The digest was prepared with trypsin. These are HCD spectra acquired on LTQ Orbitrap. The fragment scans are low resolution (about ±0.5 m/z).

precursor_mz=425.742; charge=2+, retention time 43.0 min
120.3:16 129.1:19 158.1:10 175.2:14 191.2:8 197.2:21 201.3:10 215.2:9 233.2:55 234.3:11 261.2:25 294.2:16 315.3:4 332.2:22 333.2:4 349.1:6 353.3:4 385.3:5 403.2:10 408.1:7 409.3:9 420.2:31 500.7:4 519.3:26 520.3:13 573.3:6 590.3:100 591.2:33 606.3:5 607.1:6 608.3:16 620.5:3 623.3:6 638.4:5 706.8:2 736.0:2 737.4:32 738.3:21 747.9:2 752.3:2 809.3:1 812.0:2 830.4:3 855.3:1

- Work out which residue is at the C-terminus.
  R = arginine.

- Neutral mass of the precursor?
  M = (m/z − 1.00728) × 2 = 849.469 Da.

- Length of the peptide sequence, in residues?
  Number of residues: 8.

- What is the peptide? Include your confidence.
  - IFAVASSR	almost certain

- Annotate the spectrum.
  [(590.3, "y6"), (233.2, "a2"), (591.2, "y6 isotope"), (737.4, "y7"), (420.2, "y4"), (519.3, "y5"), (261.2, "b2"), (332.2, "b3"), (120.3, "imm(F)"), (175.2, "y1"), (158.1, "y1-NH3"), (403.2, "y4-NH3 or a4"), (349.1, "y3"), (573.3, "y6-NH3")]

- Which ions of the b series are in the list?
  b2 and b3.